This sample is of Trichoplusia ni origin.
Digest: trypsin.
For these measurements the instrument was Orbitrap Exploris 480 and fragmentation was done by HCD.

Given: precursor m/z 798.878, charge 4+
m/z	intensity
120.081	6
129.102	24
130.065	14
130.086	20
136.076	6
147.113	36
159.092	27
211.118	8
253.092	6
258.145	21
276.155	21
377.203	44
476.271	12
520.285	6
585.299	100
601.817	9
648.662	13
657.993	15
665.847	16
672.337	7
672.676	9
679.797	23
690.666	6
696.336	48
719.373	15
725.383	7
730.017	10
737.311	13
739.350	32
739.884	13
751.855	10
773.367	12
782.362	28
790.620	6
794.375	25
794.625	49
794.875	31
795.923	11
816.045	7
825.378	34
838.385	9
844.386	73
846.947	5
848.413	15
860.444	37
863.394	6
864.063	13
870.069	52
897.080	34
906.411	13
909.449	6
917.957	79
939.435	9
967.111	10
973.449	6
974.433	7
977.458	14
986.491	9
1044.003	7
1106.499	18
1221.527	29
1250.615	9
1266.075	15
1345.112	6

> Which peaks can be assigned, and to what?
F immonium (120.081); y1-H2O+ (129.102); y1-NH3+ (130.086); Y immonium (136.076); y1+ (147.113); W immonium (159.092); b2-NH3+ (211.118); int DH (253.092); y2-H2O+ (258.145); y2+ (276.155); y3+ (377.203); y4+ (476.271); b9++ (520.285); b5+ (585.299); b10++ (601.817); b16+++ (657.993); b11++ (665.847); y11++ (679.797); b17+++ (696.336); y6+ (719.373); y12++ (737.311); b18+++ (739.350); b19+++ (782.362); precursor-H2O++++ (794.375); precursor-NH3++++ (794.625); precursor-NH3++++ isotope (794.875); b13++ (795.923); b20+++ (825.378); b21+++ (844.386); y7+ (848.413); b14++ (860.444); y21+++ (870.069); b22+++ (906.411); b8-NH3+ (909.449); b15++ (917.957); b23+++ (939.435); y8+ (977.458); b16++ (986.491); b17++ (1044.003); y9+ (1106.499); y10+ (1221.527); b21++ (1266.075)

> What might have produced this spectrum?
ARLEDARNLYQFLEDHDEEEGWVTEK, probability 99%